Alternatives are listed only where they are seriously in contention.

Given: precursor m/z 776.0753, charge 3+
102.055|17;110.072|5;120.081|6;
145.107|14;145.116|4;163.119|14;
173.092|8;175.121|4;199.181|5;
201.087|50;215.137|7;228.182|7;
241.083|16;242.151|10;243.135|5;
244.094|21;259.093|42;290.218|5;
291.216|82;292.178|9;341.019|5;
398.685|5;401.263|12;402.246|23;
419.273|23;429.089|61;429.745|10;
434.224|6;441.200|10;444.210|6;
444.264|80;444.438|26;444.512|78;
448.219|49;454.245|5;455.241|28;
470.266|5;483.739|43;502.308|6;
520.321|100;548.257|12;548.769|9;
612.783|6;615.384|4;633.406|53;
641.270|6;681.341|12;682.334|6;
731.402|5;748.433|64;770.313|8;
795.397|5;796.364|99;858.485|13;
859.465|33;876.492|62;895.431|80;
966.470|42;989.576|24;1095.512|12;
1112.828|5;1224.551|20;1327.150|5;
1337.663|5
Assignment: (itraq4)-FYPEDVAEELIQDITQK(itraq4)
Probability: 0.99
Modified residues: an iTRAQ 4-plex tag on the N-terminus and an iTRAQ 4-plex tag on K17
Backbone bonds with an ion: 15 of 16
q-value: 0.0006
Protein match: Ezrin (EZR, P15311)
Protein's organism: Homo sapiens
Measured neutral mass: 2325.204 Da
Peak labels: 291.216 is y1, 419.273 is y2, 520.321 is y3, 633.406 is y4, 748.433 is y5, 876.492 is y6, 989.576 is y7, 292.178 is b1, 455.241 is b2, 681.341 is b4, 796.364 is b5, 895.431 is b6, 966.470 is b7, 1095.512 is b8, 1224.551 is b9, 401.263 is y2-H2O, 402.246 is y2-NH3, 502.308 is y3-H2O, 731.402 is y5-NH3, 858.485 is y6-H2O, 859.465 is y6-NH3, 429.745 is y6-H2O^2+, 173.092 is int AE-CO, 201.087 is int AE, 215.137 is int IT, 241.083 is int EE-H2O, 242.151 is int IQ, 243.135 is int EL, 244.094 is int QD, 259.093 is int EE, 441.200 is int PEDV, 102.055 is immonium E, 120.081 is immonium F

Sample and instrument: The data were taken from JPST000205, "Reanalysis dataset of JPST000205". Organism(s): Homo sapiens. Recorded for this sample: strain: HCT116; material: cells; health: colorectal cancer; itraq mix: metastatic clone (116, 117) vs non-metastatic parent clone (114, 115). The digest was prepared with trypsin. These spectra were measured on LTQ Orbitrap Velos.